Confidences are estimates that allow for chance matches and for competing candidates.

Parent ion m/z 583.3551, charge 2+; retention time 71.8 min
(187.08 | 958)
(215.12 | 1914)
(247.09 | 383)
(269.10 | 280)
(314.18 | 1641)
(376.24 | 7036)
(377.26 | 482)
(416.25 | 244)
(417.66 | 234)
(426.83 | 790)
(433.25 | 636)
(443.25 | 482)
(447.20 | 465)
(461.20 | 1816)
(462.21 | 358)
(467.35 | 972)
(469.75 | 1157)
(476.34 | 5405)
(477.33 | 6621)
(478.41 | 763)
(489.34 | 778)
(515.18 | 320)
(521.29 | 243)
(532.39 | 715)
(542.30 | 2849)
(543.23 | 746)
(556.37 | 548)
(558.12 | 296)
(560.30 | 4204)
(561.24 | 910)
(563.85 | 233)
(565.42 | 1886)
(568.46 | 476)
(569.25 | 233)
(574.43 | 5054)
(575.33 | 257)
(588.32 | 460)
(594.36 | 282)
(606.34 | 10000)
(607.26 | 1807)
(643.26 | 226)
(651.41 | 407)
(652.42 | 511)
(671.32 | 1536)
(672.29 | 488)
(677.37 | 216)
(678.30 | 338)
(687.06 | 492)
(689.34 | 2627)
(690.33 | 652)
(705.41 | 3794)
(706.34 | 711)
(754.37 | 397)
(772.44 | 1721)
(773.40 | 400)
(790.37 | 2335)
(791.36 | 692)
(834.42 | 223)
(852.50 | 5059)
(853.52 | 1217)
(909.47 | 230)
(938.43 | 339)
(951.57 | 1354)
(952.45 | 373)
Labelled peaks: a2 187.08, b2 215.12, b3 314.18, y1 376.24, y1 13C 377.26, a4 433.25, b4-H2O 443.25, b4 461.20, b4 13C 462.21, y6-H2O++ 467.35, y6++ 476.34, y2 477.33, y2 13C 478.41, b5-H2O 542.30, b5-H2O 13C 543.23, b5 560.30, b5 13C 561.24, prec-H2O++ 574.43, y3-H2O 588.32, y3 606.34, y3 13C 607.26, b6-H2O 671.32, b6-H2O 13C 672.29, b6 689.34, b6 13C 690.33, y4 705.41, y4 13C 706.34, b7-H2O 772.44, b7-H2O 13C 773.40, b7 790.37, b7 13C 791.36, y5-H2O 834.42, y5 852.50, y5 13C 853.52, y6 951.57, y6 13C 952.45
Top candidate: TIVFVETK[TMT6plex] - 50%; or TLVFVETK[TMT6plex] - 50%
The I/L forms fit the peaks equally well.

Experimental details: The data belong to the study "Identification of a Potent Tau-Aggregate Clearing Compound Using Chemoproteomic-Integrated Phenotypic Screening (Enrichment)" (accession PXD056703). The sample is from Homo sapiens. Conditions of this sample: strain: SH-SY5Y; material: cell lysate; extract: streptavidin enrichment of probe-labelled proteins. Proteins were digested with trypsin. The peptide ions were fragmented by CID; the mass spectrometer was Orbitrap Fusion Lumos. Expect fragment mass errors of up to 0.5 m/z.